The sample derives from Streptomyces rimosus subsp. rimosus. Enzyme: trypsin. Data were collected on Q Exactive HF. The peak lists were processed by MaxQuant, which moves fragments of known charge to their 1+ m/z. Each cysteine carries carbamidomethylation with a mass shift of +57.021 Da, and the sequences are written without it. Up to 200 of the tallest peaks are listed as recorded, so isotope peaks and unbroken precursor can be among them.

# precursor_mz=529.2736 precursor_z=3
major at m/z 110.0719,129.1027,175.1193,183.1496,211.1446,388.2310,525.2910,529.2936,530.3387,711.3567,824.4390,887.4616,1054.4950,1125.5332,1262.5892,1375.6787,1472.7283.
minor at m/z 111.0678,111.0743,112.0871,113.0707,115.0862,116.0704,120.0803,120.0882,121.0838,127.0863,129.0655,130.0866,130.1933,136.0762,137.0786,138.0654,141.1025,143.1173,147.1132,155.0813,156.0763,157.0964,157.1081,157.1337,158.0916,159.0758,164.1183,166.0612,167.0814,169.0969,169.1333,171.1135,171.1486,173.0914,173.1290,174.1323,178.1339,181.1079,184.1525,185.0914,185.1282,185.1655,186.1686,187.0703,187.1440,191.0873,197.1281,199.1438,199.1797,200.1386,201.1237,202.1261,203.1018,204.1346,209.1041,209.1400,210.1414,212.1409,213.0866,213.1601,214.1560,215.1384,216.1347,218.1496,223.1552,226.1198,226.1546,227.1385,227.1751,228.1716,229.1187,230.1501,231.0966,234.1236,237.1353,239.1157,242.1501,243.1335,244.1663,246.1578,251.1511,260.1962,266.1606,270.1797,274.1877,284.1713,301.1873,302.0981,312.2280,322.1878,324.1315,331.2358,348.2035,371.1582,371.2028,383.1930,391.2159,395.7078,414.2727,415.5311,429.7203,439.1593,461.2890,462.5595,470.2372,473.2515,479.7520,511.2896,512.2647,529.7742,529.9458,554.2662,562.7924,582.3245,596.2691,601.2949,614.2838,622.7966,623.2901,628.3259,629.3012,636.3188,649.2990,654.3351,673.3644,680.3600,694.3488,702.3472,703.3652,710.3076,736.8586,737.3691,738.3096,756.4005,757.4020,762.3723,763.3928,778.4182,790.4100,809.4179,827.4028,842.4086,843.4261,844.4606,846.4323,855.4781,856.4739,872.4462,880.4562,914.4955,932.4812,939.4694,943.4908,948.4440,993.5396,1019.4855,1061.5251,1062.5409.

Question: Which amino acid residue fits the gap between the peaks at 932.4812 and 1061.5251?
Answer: Gap: 129.0439 | Match: glutamate (E) | Residue mass: 129.0426

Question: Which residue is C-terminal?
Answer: R = arginine.

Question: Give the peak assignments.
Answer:
175.1193 y1
274.1877 y2
388.2310 y4
525.2910 y5
654.3351 y6
711.3567 y7
824.4390 y8
939.4694 y9
470.2372 y9^2+
1054.4950 y10
1125.5332 y11
1262.5892 y12
1375.6787 y13
1472.7283 y14
211.1446 b2
461.2890 b4
932.4812 b9
1061.5251 b10
157.1081 y1-18
158.0916 y1-17
371.2028 y4-17
636.3188 y6-18
554.2662 y11-18^2+
622.7966 y12-18^2+
623.2901 y12-17^2+
183.1496 a2
129.1027 internal-GV-28
143.1173 internal-LG-28
157.0964 internal-GV
159.0758 internal-AD-28
171.1135 internal-LG
181.1079 internal-HA-28
187.0703 internal-AD
201.1237 internal-DL-28
209.1041 internal-HA
223.1552 internal-LH-28
229.1187 internal-DL
251.1511 internal-LH
302.0981 internal-ADD
322.1878 internal-LHA
324.1315 internal-HAD
348.2035 internal-PLH
439.1593 internal-HADD
649.2990 internal-PLHADD
110.0719 imm H
112.0871 imm R-17
111.0743 imm H iso1
184.1525 a2 iso1
202.1261 internal-DL-28 iso1

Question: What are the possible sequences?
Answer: LPLHADDLGEHGGVR
Estimated probability: 99%